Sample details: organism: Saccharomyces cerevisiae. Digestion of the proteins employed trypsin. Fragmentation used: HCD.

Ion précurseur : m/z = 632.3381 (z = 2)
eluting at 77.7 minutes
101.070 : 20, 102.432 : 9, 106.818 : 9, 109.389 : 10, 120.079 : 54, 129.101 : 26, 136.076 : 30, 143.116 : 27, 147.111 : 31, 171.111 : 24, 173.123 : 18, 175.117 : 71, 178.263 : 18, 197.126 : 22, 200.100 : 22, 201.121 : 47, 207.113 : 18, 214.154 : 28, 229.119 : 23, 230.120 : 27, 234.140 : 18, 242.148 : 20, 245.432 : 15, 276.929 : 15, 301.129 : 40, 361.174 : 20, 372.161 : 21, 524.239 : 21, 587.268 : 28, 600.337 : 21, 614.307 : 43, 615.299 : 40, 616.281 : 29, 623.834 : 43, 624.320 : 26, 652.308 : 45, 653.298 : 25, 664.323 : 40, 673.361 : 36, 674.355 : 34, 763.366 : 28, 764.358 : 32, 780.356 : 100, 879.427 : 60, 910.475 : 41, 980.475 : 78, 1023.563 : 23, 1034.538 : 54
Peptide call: GILTVQQYADR
Confidence in the match: 99%
Modifications: none
Chemical formula: C55H90N16O18
Calculated mass: 1262.6619 Da
Precursor error: -0.2 ppm
Explained intensity: 35%
Backbone bonds with an ion: 8 of 10
Annotated peaks: imm(Q) = 101.070 | imm(Y) = 136.076 | a2+ = 143.116 | b2+ = 171.111 | y1+ = 175.117 | y3+ = 361.174 | y4+ = 524.239 | precursor-NH3++ = 623.834 | y5+ = 652.308 | y6+ = 780.356 | y7+ = 879.427 | y8+ = 980.475